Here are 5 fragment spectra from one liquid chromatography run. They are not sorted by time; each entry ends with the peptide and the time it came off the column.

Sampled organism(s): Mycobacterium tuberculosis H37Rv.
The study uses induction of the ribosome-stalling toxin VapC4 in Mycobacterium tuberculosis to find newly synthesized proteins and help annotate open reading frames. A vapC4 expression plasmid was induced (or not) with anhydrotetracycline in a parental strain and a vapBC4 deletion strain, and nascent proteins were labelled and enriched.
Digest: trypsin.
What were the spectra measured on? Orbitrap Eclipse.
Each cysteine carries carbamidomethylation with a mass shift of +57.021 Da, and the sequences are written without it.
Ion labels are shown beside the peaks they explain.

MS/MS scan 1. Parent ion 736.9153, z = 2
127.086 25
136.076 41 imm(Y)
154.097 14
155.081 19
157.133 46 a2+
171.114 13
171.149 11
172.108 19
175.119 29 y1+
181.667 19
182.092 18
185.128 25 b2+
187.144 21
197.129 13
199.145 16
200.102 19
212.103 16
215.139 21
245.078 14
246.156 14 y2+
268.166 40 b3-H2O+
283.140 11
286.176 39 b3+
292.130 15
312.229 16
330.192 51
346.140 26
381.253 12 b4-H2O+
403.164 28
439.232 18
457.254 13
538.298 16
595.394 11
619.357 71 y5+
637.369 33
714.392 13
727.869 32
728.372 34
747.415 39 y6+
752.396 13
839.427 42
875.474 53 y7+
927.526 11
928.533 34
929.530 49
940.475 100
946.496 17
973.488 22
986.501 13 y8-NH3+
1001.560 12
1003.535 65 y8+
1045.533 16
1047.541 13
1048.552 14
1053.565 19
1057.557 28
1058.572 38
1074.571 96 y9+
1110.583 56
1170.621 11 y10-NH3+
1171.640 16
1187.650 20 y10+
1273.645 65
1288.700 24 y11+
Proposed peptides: {"ALTLAQQQPYLAR": "very high, 99%"}
Recorded at 72.0 min

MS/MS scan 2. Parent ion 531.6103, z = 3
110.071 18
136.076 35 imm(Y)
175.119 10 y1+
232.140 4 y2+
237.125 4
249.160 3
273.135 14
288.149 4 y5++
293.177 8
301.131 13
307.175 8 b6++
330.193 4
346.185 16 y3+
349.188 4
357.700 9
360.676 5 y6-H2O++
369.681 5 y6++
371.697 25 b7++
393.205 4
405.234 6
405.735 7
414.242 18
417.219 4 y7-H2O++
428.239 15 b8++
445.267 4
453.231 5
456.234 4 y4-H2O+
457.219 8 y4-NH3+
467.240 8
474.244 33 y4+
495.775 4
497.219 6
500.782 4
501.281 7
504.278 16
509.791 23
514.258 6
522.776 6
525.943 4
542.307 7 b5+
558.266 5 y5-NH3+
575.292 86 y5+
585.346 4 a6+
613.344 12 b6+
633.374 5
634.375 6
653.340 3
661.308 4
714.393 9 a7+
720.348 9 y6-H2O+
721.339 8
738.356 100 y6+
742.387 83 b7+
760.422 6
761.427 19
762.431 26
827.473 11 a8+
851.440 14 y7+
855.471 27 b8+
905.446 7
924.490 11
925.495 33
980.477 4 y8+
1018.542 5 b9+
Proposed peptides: {"KRGEAAEIYTQNGR": "very high, 99%"}
Recorded at 30.0 min

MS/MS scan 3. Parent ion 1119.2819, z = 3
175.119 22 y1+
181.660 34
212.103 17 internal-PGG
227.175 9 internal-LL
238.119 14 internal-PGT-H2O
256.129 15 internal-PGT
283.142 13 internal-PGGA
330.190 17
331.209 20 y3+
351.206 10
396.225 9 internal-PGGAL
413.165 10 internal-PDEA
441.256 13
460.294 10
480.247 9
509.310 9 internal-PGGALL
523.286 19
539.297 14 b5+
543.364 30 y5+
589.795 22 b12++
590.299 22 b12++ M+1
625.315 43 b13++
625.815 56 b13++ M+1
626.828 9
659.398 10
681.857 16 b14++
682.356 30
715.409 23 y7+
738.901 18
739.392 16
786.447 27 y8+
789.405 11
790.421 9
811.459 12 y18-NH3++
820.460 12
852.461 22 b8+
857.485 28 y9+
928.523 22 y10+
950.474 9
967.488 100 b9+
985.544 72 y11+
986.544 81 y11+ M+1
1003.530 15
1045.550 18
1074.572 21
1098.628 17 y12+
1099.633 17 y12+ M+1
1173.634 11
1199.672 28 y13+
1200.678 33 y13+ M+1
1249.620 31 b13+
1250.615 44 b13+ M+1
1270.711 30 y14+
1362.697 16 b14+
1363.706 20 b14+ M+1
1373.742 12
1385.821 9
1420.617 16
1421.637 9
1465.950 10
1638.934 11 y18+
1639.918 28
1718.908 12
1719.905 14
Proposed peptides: {"RGIPDEAIDPGGALLLEPGTLATLGAAAGDLVGVR": "very high, 99%"}
Recorded at 123.5 min

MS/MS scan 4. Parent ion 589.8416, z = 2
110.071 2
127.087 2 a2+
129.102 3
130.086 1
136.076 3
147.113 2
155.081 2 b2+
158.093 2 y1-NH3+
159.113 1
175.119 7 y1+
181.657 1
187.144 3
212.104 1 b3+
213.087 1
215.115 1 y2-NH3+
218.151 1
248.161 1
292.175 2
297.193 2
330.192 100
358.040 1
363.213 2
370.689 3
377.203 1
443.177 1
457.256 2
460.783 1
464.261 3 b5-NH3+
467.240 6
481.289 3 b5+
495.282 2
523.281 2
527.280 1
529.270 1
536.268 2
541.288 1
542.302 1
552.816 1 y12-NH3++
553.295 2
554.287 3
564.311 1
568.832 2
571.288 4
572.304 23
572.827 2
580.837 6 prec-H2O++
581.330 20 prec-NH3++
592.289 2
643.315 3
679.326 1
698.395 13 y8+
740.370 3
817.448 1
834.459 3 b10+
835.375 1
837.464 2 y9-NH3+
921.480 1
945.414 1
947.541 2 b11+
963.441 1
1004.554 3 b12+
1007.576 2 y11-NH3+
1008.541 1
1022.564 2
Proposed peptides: {"GPGLRPAGAGIGR": "very high, 99%"}
Recorded at 41.8 min

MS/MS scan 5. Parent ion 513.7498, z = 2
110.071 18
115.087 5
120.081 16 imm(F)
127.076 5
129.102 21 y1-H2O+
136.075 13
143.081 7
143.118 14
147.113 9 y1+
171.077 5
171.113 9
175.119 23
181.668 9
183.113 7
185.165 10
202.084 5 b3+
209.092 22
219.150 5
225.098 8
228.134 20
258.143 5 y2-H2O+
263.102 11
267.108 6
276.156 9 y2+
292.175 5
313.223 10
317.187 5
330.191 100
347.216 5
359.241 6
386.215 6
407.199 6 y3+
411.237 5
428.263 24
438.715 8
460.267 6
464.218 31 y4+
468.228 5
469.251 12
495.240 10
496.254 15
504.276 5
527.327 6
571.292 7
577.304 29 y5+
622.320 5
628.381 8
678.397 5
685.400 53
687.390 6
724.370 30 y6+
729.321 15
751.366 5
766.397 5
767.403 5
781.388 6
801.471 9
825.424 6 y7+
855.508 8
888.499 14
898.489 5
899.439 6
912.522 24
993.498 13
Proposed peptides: {"GGSTFLGMEK": "very high, 99%"}
Recorded at 62.6 min